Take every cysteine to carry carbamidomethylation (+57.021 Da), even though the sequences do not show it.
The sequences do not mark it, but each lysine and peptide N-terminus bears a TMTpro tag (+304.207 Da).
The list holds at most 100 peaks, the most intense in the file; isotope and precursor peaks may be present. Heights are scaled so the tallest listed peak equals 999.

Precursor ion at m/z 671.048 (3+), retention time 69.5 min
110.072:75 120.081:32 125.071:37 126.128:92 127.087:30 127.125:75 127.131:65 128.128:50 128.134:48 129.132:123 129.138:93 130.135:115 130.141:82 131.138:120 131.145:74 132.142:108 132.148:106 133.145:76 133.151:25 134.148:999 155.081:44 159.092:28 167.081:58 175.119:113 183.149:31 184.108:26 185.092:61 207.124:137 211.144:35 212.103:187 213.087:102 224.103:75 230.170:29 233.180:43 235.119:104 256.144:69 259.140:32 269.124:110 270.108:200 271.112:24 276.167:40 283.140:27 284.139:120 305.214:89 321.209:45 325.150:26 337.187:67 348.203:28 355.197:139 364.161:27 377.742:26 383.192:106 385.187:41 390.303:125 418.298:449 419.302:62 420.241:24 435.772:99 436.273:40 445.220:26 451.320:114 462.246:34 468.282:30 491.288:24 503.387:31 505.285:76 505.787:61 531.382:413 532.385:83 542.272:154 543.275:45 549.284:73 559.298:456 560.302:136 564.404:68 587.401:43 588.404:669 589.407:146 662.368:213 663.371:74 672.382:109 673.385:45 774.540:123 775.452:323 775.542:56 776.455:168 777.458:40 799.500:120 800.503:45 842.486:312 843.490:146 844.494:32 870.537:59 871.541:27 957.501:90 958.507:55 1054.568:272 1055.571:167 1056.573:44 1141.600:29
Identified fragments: 126.128: tag reporter, 127.087: int. GP-CO, 127.125: tag reporter, 127.131: tag reporter, 128.128: tag reporter, 128.134: tag reporter, 129.132: tag reporter, 129.138: tag reporter, 130.135: tag reporter, 130.141: tag reporter, 131.138: tag reporter, 131.145: tag reporter, 132.142: tag reporter, 132.148: tag reporter, 133.145: tag reporter, 133.151: tag reporter, 134.148: tag reporter, 155.081: int. GP, 159.092: imm. W, 167.081: int. SP-H2O, 175.119: y_1+, 183.149: int. IP-CO, 184.108: int. PN-CO, 185.092: int. SP, 211.144: int. IP, 212.103: int. PN, 213.087: int. PD, 256.144: int. PW-CO, 259.140: y_2-NH3+, 269.124: int. GPN, 270.108: int. PDG, 271.112: int. PDG isotope, 276.167: y_2+, 283.140: int. PNA, 284.139: int. PW, 305.214: intact tag, 383.192: int. PDGL, 385.187: int. PWT, 390.303: a_1+, 418.298: b_1+, 419.302: b_1+ isotope, 445.220: y_3-NH3+, 462.246: y_3+, 503.387: a_2+, 531.382: b_2+, 532.385: b_2+ isotope, 542.272: y_4-NH3+, 543.275: y_4-NH3+ isotope, 559.298: y_4+, 560.302: y_4+ isotope, 588.404: b_3+, 589.407: b_3+ isotope, 799.500: b_5+, 800.503: b_5+ isotope, 842.486: y_7+, 843.490: y_7+ isotope, 844.494: y_7+ 2nd isotope, 870.537: b_6+, 871.541: b_6+ isotope, 1054.568: y_9+, 1055.571: y_9+ isotope, 1056.573: y_9+ 2nd isotope, 1141.600: y_10+
Proposed peptide: LLGPNASPDGLIPWTR
How sure: 99%
PTMs: only the fixed ones; Elemental formula: C86[13C]7H148N22[15N]2O25; Theoretical neutral mass: 2010.1223 Da; Share of listed intensity explained: 74%; Backbone bonds with an ion: 11 of 15; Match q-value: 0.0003; Protein: Signal transducer and activator of transcription 1-alpha/beta (STAT1, P42224); Residues: 526-541; Protein's organism: Homo sapiens; Residues whose order the peaks leave open: P4-N5, P8-D9, G10-I12

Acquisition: Species of origin: Homo sapiens. PC3 cells treated with gemfibrozil or DMSO, heat-challenged at several temperatures, soluble proteins digested, TMT16 labelled and pooled per temperature, fractionated offline, analysed on a Q Exactive. Recorded for this sample: strain: PC3; fraction: 18. Digestion: trypsin. Spectra were recorded on Q Exactive using HCD fragmentation.